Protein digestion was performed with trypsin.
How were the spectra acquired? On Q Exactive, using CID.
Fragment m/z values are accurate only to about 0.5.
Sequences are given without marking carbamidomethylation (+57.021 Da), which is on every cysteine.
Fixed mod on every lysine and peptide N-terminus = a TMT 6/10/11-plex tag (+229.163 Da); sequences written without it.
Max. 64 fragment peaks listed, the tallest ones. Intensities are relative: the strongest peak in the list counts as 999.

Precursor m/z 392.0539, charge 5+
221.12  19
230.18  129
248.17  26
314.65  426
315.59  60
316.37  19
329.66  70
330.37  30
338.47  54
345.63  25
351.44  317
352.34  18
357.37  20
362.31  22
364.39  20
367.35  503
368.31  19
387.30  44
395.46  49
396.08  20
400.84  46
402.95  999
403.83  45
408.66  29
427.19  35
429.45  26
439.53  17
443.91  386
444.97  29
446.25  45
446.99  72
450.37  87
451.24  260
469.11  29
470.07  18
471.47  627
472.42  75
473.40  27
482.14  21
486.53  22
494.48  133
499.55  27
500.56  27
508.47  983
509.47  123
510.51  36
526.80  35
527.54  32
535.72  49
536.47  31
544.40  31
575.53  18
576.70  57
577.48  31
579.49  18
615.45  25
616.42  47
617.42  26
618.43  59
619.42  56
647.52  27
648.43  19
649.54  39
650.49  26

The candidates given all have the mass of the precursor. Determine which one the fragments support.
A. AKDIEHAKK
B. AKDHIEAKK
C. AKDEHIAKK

Answer: A

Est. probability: 99%
Matched peaks:
314.65  y(4) 3+
367.35  y(2) 2+
402.95  y(3) 2+
443.91  b(4) 2+
471.47  y(4) 2+
508.47  b(5) 2+